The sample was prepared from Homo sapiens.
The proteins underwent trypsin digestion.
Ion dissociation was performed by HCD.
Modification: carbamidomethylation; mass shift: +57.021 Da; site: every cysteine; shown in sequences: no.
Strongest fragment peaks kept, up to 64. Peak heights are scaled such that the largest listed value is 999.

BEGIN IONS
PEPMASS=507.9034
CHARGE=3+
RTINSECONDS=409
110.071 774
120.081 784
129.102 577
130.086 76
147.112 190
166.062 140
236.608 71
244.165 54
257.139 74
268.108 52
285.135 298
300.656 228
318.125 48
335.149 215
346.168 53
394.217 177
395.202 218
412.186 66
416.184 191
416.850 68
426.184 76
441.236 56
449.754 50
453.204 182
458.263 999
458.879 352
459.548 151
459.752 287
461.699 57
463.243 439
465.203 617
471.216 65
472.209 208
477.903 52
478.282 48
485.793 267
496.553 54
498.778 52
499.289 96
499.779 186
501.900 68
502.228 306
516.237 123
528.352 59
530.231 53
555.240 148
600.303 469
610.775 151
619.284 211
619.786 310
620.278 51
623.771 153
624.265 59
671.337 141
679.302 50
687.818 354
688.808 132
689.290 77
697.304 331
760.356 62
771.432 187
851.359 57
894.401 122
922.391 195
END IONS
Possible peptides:
1. FHRYSCAHCRK, 99%
Explained intensity: 54% | Backbone bonds with an ion: 8 of 10 | From protein: E3 SUMO-protein ligase ZNF451 (ZNF451, Q9Y4E5) | Residues: 633-643 | Precursor neutral mass: 1520.688 Da | Order taken from the database: Y4-S5, C9-R10
Fragment ions: 110.071 (immonium H), 120.081 (immonium F), 129.102 (y1-H2O), 130.086 (y1-NH3), 147.112 (y1), 257.139 (a2), 285.135 (b2), 300.656 (y4 2+), 346.168 (b5 2+), 416.184 (y6 2+), 426.184 (b6 2+), 441.236 (b3), 458.879 (y10 3+), 461.699 (b7 2+), 463.243 (y3), 501.900 (prec-H2O 3+), 502.228 (prec-NH3 3+), 530.231 (b8 2+), 600.303 (y4), 610.775 (y9-NH3 2+), 619.284 (y9 2+), 619.786 (y9 2+ isotope), 671.337 (y5), 679.302 (b10-H2O 2+), 687.818 (y10 2+), 851.359 (b6), 894.401 (a7), 922.391 (b7)